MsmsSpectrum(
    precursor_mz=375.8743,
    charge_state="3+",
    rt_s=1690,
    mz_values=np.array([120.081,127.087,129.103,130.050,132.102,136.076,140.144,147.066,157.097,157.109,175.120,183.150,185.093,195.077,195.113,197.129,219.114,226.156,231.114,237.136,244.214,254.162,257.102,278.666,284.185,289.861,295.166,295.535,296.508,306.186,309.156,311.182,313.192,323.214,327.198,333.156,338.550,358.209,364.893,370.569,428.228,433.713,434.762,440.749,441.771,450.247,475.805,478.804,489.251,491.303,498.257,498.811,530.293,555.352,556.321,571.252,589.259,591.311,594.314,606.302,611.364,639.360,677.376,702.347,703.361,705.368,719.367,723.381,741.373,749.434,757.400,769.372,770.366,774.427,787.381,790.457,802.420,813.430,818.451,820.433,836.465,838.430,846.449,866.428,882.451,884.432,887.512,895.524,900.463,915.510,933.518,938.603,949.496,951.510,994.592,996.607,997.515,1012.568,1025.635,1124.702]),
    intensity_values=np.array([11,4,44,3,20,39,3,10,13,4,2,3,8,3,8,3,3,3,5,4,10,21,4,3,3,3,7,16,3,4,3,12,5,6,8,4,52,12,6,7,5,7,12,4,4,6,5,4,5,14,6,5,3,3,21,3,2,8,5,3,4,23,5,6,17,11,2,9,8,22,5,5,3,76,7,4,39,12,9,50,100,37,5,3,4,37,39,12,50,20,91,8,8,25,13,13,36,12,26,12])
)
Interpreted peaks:
  836.465 y7-CH4SO
  933.518 y8-CH4SO
  900.463 y7
  136.076 immonium Y
  997.515 y8
  749.434 y6-CH4SO
  556.321 b5
  132.102 y1
  157.097 b3^2
  813.430 y6
  295.166 y2
  489.251 b8-NH3^2
  882.451 y7-H2O
  226.156 b2
  278.666 b5^2
Call: KPSSRKM[Oxidation]YL
Conf.: 99%
Also possible: none
Precursor error: -0.1 ppm; Intensity explained: 31%; Bonds covered: 6 of 8; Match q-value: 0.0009; From protein: UDP-glucose:glycoprotein glucosyltransferase 2 (UGGT2, Q9NYU1); Protein positions: 221-229; Taxon: Homo sapiens; Neutral mass: 1124.601 Da; Stretches of unproven order: S4-R5, K6-M7

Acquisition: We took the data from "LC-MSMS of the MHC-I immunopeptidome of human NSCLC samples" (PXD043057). The sample comes from Homo sapiens. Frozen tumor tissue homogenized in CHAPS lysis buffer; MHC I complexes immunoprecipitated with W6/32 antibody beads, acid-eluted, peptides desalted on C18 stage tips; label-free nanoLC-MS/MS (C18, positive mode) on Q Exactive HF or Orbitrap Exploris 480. Sample conditions: material: lung tumor tissue; clinical group: non-small cell lung carcinoma; extract: MHC class I immunoprecipitation (W6/32), eluted peptides. Measurement was carried out with no protease digestion.